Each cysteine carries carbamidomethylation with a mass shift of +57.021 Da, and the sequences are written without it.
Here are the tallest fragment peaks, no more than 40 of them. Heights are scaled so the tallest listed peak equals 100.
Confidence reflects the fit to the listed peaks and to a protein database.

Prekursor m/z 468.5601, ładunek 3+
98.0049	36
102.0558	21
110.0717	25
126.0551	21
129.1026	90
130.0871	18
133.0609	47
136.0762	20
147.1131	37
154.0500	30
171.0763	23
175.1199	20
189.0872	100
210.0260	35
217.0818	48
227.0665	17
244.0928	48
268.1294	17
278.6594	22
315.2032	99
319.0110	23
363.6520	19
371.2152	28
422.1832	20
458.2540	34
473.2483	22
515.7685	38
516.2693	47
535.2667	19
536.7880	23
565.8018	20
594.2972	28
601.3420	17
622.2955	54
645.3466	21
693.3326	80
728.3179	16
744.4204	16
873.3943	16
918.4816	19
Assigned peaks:
y1 +K	147.1131
y3 +PA	315.2032
y6 +SKD	645.3466
y7 +V	744.4204
y9 +SS	918.4816
y11++ +GP	536.7880
y12++ +D	594.2972
b2 +SE	217.0818
y1-H2O	129.1026
y1-NH3	130.0871
a2	189.0872
Imm-E	102.0558
Proposed sequence: SEDGPSSVSKDPAK - 0.99
Mods: none; Elemental formula: C57H94N16O25; Error: +0.6 ppm; Precursor neutral mass: 1402.658 Da

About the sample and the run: Proteolysis: trypsin. Tandem mass spectra were obtained on Q Exactive.